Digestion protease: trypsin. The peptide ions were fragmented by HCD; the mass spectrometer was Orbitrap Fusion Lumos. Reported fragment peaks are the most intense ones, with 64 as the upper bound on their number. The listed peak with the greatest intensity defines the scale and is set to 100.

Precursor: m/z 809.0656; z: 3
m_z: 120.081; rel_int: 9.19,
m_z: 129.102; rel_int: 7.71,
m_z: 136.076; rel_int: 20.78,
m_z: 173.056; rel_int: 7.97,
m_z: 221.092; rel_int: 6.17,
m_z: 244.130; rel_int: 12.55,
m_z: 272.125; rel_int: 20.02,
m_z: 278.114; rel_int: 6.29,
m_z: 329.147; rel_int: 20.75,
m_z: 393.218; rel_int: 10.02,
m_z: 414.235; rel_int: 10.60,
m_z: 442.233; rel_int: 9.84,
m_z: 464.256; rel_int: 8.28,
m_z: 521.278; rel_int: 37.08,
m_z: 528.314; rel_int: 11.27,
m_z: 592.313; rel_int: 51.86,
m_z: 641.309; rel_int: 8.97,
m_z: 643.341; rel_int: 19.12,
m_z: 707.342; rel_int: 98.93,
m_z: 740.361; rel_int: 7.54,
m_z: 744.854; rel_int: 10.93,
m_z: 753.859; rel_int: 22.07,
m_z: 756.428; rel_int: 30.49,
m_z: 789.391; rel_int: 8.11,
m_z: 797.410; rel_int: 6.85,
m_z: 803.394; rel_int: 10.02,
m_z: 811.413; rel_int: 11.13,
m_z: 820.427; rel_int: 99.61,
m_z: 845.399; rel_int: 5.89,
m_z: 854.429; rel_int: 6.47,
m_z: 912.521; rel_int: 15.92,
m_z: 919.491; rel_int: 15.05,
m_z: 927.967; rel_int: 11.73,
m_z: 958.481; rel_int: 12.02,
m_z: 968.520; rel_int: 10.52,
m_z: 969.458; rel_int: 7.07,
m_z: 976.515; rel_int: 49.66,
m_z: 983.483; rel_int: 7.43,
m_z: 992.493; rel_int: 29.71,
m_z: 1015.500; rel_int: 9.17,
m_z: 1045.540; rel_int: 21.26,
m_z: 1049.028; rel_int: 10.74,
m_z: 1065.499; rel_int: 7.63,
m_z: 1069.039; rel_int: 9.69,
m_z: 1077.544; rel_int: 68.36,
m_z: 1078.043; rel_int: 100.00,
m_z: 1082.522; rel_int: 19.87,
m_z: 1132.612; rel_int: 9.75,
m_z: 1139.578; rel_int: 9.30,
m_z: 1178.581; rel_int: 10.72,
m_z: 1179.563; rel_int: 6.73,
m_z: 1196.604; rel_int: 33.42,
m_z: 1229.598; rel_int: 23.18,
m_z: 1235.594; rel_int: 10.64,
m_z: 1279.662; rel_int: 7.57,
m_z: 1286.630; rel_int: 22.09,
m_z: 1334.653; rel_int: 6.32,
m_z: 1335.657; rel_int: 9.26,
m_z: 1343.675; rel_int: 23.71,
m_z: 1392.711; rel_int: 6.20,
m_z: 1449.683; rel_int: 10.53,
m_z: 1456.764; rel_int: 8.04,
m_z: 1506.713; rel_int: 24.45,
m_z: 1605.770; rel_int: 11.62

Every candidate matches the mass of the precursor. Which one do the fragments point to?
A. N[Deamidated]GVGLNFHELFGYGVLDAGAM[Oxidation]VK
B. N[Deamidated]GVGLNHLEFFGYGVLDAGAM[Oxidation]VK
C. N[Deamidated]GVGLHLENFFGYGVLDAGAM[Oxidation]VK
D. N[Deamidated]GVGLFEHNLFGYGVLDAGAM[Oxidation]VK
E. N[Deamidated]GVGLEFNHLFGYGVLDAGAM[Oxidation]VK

Select E (N[Deamidated]GVGLEFNHLFGYGVLDAGAM[Oxidation]VK). b and y ions with a match: 28 for A, 26 for B, 26 for C, 29 for D and 31 for E.

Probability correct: 98%
What each peak is: 120.08 imm. F, 129.10 y1-H2O, 136.08 imm. Y, 173.06 b2, 221.09 internal-GY, 244.13 a3, 272.13 b3, 278.11 internal-GYG, 329.15 b4, 393.22 y3, 414.24 a5, 442.23 b5, 464.26 y4, 521.28 y5, 528.31 y6-CH4SO, 592.31 y6, 643.34 y7-CH4SO, 707.34 y7, 744.85 b14-H2O++, 753.86 b14++, 756.43 y8-CH4SO, 797.41 y15++, 803.39 b15++, 820.43 y8, 854.43 y16++, 912.52 y10-CH4SO, 919.49 y9, 927.97 y17++, 969.46 b9, 976.52 y10, 983.48 y18-H2O++, 992.49 y18++, 1045.54 y20-CH4SO++, 1049.03 y19++, 1065.50 b10-NH3, 1069.04 y20-NH3++, 1077.54 y20++, 1078.04 y20++ 13C, 1082.52 b10, 1139.58 y11, 1178.58 y12-H2O, 1179.56 y12-NH3, 1196.60 y12, 1229.60 b11, 1286.63 b12, 1343.68 y13, 1449.68 b13, 1456.76 y14, 1506.71 b14, 1605.77 b15